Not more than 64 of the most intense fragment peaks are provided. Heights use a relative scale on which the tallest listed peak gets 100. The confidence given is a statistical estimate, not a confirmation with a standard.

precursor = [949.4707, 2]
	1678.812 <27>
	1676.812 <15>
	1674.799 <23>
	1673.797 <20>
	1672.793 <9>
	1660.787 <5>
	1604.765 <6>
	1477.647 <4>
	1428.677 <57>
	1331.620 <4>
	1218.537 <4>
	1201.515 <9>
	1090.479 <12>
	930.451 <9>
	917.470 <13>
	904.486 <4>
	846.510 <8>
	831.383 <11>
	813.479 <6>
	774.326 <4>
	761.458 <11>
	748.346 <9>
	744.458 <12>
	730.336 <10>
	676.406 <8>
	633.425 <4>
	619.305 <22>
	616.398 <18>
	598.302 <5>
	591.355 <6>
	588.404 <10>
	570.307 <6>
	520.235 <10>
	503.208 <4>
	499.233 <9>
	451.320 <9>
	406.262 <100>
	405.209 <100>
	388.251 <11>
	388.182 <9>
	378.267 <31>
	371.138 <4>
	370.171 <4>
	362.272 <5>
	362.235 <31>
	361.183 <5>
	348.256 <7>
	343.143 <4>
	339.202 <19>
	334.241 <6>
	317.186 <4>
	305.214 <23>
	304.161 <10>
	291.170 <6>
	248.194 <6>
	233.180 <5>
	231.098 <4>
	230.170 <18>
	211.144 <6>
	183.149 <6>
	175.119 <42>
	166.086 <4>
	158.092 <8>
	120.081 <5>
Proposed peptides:
  [TMTpro]-TPLQC[Carbamidomethyl]VM[Oxidation]EVDTER | 99%
Modified residues: a TMTpro tag on the N-terminus, carbamidomethylation on C5 and oxidation on M7
Formula: C72[13C]7H133N19[15N]2O28S2
Theoretical neutral mass: 1896.9246 Da
Mass error: +1.2 ppm
Bonds covered: 10 of 12
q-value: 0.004
Protein match: ATP binding cassette subfamily F member 2 (Abcf2, A0A096MIV5)
Organism: Rattus norvegicus
Peak labels:
	1678.812 <27> "none"
	1676.812 <15> "none"
	1674.799 <23> "none"
	1673.797 <20> "none"
	1672.793 <9> "none"
	1660.787 <5> "none"
	1604.765 <6> "none"
	1477.647 <4> "none"
	1428.677 <57> "y12-CH4SO"
	1331.620 <4> "y11-CH4SO"
	1218.537 <4> "y10-CH4SO"
	1201.515 <9> "none"
	1090.479 <12> "y9-CH4SO"
	930.451 <9> "y8-CH4SO"
	917.470 <13> "prec-CH4SO 2+"
	904.486 <4> "b5"
	846.510 <8> "none"
	831.383 <11> "y7-CH4SO"
	813.479 <6> "none"
	774.326 <4> "none"
	761.458 <11> "none"
	748.346 <9> "y6"
	744.458 <12> "b4"
	730.336 <10> "y6-H2O"
	676.406 <8> "none"
	633.425 <4> "none"
	619.305 <22> "y5"
	616.398 <18> "b3"
	598.302 <5> "PLQC[Carbamidomethyl]V internal"
	591.355 <6> "none"
	588.404 <10> "a3"
	570.307 <6> "none"
	520.235 <10> "y4"
	503.208 <4> "y4-NH3"
	499.233 <9> "PLQC[Carbamidomethyl] internal"
	451.320 <9> "none"
	406.262 <100> "b1"
	405.209 <100> "y3"
	388.251 <11> "none"
	388.182 <9> "y3-NH3"
	378.267 <31> "a1"
	371.138 <4> "none"
	370.171 <4> "none"
	362.272 <5> "none"
	362.235 <31> "none"
	361.183 <5> "none"
	348.256 <7> "none"
	343.143 <4> "none"
	339.202 <19> "PLQ internal"
	334.241 <6> "none"
	317.186 <4> "none"
	305.214 <23> "intact tag"
	304.161 <10> "y2"
	291.170 <6> "none"
	248.194 <6> "none"
	233.180 <5> "none"
	231.098 <4> "TE internal"
	230.170 <18> "none"
	211.144 <6> "PL internal"
	183.149 <6> "PL-CO internal"
	175.119 <42> "y1"
	166.086 <4> "none"
	158.092 <8> "y1-NH3"
	120.081 <5> "none"

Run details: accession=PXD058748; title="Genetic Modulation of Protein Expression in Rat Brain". Sample source (organism): Rattus norvegicus. Conditions of this sample: material: whole brain. Digest: trypsin. The instrument was Orbitrap Fusion, and the fragmentation method was HCD.